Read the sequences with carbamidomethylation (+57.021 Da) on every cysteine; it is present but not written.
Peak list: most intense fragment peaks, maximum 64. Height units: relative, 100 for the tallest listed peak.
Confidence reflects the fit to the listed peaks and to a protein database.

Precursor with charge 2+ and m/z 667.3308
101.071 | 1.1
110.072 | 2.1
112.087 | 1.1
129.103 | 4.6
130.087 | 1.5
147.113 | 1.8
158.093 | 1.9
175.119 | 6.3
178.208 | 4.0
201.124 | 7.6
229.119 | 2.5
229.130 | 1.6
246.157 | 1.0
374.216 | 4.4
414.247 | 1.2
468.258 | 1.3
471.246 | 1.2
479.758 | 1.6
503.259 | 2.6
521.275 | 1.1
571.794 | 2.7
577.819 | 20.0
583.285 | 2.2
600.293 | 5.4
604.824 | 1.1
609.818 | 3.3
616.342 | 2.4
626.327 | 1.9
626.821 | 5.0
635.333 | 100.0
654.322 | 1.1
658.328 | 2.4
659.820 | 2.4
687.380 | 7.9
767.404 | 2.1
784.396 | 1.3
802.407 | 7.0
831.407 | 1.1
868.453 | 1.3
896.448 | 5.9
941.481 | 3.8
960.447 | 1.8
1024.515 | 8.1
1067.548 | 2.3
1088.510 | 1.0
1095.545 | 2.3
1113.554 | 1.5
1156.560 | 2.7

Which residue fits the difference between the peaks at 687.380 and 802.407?
Taking the difference yields 115.027, in agreement with aspartate (D), residue mass 115.027.

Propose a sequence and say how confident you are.
  DLM(ox)RDALEQAR | 99%

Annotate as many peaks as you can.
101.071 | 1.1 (immonium Q)
110.072 | 2.1 (?)
112.087 | 1.1 (immonium R-NH3)
129.103 | 4.6 (?)
130.087 | 1.5 (?)
147.113 | 1.8 (?)
158.093 | 1.9 (y1-NH3)
175.119 | 6.3 (y1)
178.208 | 4.0 (?)
201.124 | 7.6 (a2)
229.119 | 2.5 (b2)
229.130 | 1.6 (y2-NH3)
246.157 | 1.0 (y2)
374.216 | 4.4 (y3)
414.247 | 1.2 (?)
468.258 | 1.3 (b4-CH4SO)
471.246 | 1.2 (y8-NH3++)
479.758 | 1.6 (y8++)
503.259 | 2.6 (y4)
521.275 | 1.1 (?)
571.794 | 2.7 (?)
577.819 | 20.0 (y10-CH4SO++)
583.285 | 2.2 (b5-CH4SO)
600.293 | 5.4 (?)
604.824 | 1.1 (?)
609.818 | 3.3 (y10++)
616.342 | 2.4 (y5)
626.327 | 1.9 (?)
626.821 | 5.0 (?)
635.333 | 100.0 (prec-CH4SO++)
654.322 | 1.1 (b6-CH4SO)
658.328 | 2.4 (prec-H2O++)
659.820 | 2.4 (?)
687.380 | 7.9 (y6)
767.404 | 2.1 (b7-CH4SO)
784.396 | 1.3 (y7-H2O)
802.407 | 7.0 (y7)
831.407 | 1.1 (b7)
868.453 | 1.3 (?)
896.448 | 5.9 (b8-CH4SO)
941.481 | 3.8 (y8-NH3)
960.447 | 1.8 (b8)
1024.515 | 8.1 (b9-CH4SO)
1067.548 | 2.3 (?)
1088.510 | 1.0 (b9)
1095.545 | 2.3 (b10-CH4SO)
1113.554 | 1.5 (?)
1156.560 | 2.7 (?)

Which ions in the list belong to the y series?
y1, y2, y3, y4, y5, y6, y7, y8 and y10.